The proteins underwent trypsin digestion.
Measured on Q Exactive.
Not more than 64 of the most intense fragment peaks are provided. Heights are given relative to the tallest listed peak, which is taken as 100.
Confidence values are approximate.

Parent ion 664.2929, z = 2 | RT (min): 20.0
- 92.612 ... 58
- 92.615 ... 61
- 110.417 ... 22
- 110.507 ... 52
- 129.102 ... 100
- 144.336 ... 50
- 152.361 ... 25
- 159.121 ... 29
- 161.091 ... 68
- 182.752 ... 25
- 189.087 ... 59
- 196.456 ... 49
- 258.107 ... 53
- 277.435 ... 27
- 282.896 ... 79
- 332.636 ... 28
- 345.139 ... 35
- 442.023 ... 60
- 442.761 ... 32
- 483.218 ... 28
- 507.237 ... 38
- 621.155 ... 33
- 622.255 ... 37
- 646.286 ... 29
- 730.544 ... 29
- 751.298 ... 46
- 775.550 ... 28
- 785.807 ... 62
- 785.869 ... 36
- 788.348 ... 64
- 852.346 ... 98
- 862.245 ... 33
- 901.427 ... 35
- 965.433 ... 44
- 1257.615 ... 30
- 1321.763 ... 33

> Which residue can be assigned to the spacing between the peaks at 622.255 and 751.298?
Observed 129.043, residue mass 129.043, matched to glutamate (E).

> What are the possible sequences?
TSSSLTEDQM[Oxidation]GR
Assignment confidence: high

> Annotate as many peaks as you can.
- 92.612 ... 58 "?"
- 92.615 ... 61 "?"
- 110.417 ... 22 "?"
- 110.507 ... 52 "?"
- 129.102 ... 100 "?"
- 144.336 ... 50 "?"
- 152.361 ... 25 "?"
- 159.121 ... 29 "?"
- 161.091 ... 68 "a2"
- 182.752 ... 25 "?"
- 189.087 ... 59 "b2"
- 196.456 ... 49 "?"
- 258.107 ... 53 "b3-H2O"
- 277.435 ... 27 "?"
- 282.896 ... 79 "?"
- 332.636 ... 28 "?"
- 345.139 ... 35 "b4-H2O"
- 442.023 ... 60 "?"
- 442.761 ... 32 "?"
- 483.218 ... 28 "y8(2+)"
- 507.237 ... 38 "y4"
- 621.155 ... 33 "?"
- 622.255 ... 37 "y5"
- 646.286 ... 29 "?"
- 730.544 ... 29 "?"
- 751.298 ... 46 "y6"
- 775.550 ... 28 "?"
- 785.807 ... 62 "?"
- 785.869 ... 36 "?"
- 788.348 ... 64 "y7-CH4SO"
- 852.346 ... 98 "y7"
- 862.245 ... 33 "?"
- 901.427 ... 35 "y8-CH4SO"
- 965.433 ... 44 "y8"
- 1257.615 ... 30 "?"
- 1321.763 ... 33 "?"

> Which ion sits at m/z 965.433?
Assignment for m/z 965.433: y8, i.e. the last 8 residues (LTEDQMGR), charge 1+.

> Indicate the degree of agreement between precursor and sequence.
Since the calculated m/z is 664.2934, the error works out to -0.7 ppm.